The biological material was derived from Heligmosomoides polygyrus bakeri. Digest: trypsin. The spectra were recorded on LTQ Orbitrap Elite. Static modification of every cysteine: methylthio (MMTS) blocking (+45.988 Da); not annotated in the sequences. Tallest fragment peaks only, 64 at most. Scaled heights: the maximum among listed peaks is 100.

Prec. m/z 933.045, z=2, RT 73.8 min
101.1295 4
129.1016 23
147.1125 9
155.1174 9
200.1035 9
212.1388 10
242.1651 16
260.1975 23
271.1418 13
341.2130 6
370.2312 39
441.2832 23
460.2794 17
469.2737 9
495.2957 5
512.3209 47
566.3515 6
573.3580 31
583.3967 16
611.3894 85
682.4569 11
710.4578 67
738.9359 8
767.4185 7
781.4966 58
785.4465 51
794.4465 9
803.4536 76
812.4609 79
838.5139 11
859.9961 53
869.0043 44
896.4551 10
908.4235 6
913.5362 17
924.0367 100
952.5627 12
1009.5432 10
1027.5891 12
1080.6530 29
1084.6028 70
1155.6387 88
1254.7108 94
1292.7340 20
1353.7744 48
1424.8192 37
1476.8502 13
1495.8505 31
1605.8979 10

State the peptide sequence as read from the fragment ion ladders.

The precursor is at m/z 933.045, its charge is 2+, and its neutral mass is 1864.075 Da.

y series, C-terminal residue first, counted from water plus a proton (19.018):
y1 147.1125: +128.0947 = K
y2 260.1975: +113.0850 = L/I
y4 460.2794: +200.0819 = possibly A + E (order not shown)
y5 573.3580: +113.0786 = L/I
y7 785.4465: +212.0885 = possibly D + P (order not shown)
y8 913.5362: +128.0897 = K
y9 1027.5891: +114.0529 = N
y10 1084.6028: +57.0137 = G
y11 1155.6387: +71.0359 = A
y12 1254.7108: +99.0721 = V
y13 1353.7744: +99.0636 = V
y14 1424.8192: +71.0448 = A
y15 1495.8505: +71.0313 = A
Last y -> MH+ (whole peptide): 369.23 = a gap (residues unknown)

b ladder as read from the N-terminus, with a proton (1.007) as the base:
b? 441.2832: +440.2759 = a gap (residues unknown)
b? 512.3209: +71.0377 = A
b? 611.3894: +99.0685 = V
b? 710.4578: +99.0684 = V
b? 781.4966: +71.0388 = A
b? 838.5139: +57.0173 = G
b? 952.5627: +114.0488 = N
b? 1080.6530: +128.0903 = K
b? 1292.7340: +212.0810 = possibly D + P (order not shown)
b? 1476.8502: +184.1162 = possibly A + L/I (order not shown)
b? 1605.8979: +129.0477 = E
Last b ion to MH+ minus water: 241.17 = possibly K + L/I (order not shown)

Joining the ladders at b 1476.8502 and y 460.2794: 71.04 = A

Reading, N- to C-terminus: (369.23 Da)AAVVAGNK(212.0810 Da)LAELK (unresolved stretches are given as masses). Mass does not tell L from I, so L stands for either.

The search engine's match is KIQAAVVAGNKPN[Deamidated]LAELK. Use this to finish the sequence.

- KIQ: calculated 369.238, observed 369.23
- PN[Deamidated]: calculated 212.080, observed 212.0810
Calculated mass 1864.078 Da; observed 1864.075 Da.

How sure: 98%
Peak identities: 129.1016 = y1-H2O, 147.1125 = y1, 200.1035 = int. QA, 260.1975 = y2, 271.1418 = int. QAA, 441.2832 = b4, 460.2794 = y4, 495.2957 = b5-NH3, 512.3209 = b5, 573.3580 = y5, 583.3967 = a6, 611.3894 = b6, 710.4578 = b7, 738.9359 = b15(2+), 781.4966 = b8, 785.4465 = y7, 794.4465 = b16-H2O(2+), 803.4536 = b16(2+), 812.4609 = y16(2+), 838.5139 = b9, 859.9961 = b17(2+), 869.0043 = y17(2+), 913.5362 = y8, 924.0367 = prec-H2O(2+), 952.5627 = b10, 1027.5891 = y9, 1080.6530 = b11, 1084.6028 = y10, 1155.6387 = y11, 1254.7108 = y12, 1292.7340 = b13, 1353.7744 = y13, 1424.8192 = y14, 1476.8502 = b15, 1495.8505 = y15, 1605.8979 = b16